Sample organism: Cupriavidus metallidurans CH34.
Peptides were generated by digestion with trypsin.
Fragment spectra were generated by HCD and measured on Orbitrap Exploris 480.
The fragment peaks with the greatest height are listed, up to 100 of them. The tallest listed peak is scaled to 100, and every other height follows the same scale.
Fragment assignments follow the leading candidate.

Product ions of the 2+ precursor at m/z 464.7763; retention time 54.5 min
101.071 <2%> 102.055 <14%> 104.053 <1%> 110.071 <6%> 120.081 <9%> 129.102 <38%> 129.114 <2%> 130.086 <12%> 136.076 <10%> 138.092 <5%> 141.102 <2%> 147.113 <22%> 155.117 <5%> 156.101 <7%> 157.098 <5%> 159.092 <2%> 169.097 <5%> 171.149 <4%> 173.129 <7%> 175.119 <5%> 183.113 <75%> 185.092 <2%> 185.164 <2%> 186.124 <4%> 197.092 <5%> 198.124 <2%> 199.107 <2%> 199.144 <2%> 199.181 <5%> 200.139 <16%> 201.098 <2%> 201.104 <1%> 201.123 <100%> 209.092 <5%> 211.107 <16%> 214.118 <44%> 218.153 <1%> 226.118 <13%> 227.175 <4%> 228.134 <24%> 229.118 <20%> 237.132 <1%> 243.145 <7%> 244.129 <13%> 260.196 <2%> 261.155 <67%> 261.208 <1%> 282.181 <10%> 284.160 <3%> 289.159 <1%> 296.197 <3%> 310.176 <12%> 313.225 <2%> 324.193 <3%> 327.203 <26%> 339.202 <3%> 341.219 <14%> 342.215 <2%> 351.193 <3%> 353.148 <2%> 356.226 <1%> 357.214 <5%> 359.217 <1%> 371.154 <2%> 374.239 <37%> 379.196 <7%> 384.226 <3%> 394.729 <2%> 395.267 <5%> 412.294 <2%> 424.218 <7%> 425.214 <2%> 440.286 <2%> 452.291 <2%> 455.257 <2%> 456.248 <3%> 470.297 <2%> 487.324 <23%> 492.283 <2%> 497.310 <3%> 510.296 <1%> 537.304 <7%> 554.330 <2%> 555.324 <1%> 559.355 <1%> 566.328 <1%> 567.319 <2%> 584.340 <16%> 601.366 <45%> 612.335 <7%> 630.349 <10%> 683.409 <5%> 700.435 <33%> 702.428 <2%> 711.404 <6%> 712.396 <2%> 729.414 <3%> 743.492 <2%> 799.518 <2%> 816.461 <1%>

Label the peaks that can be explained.
147.113 -> y1 +K | 261.155 -> y2 +N | 374.239 -> y3 +L | 487.324 -> y4 +L | 601.366 -> y5 +N | 700.435 -> y6 +V | 229.118 -> b2 +EV | 129.102 -> y1-H2O | 130.086 -> y1-NH3 | 243.145 -> y2-H2O | 244.129 -> y2-NH3 | 356.226 -> y3-H2O | 357.214 -> y3-NH3 | 470.297 -> y4-NH3 | 584.340 -> y5-NH3 | 683.409 -> y6-NH3 | 211.107 -> b2-H2O | 310.176 -> b3-H2O | 424.218 -> b4-H2O | 537.304 -> b5-H2O | 102.055 -> a1 | 201.123 -> a2 | 171.149 -> internal-VV-CO | 186.124 -> internal-VN-CO | 199.144 -> internal-VV | 199.181 -> internal-LL-CO | 200.139 -> internal-NL-CO | 214.118 -> internal-VN | 227.175 -> internal-LL | 228.134 -> internal-NL | 327.203 -> internal-VNL | 341.219 -> internal-NLL | 440.286 -> internal-VNLL

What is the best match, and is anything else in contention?
* EVVNLLNK | 99%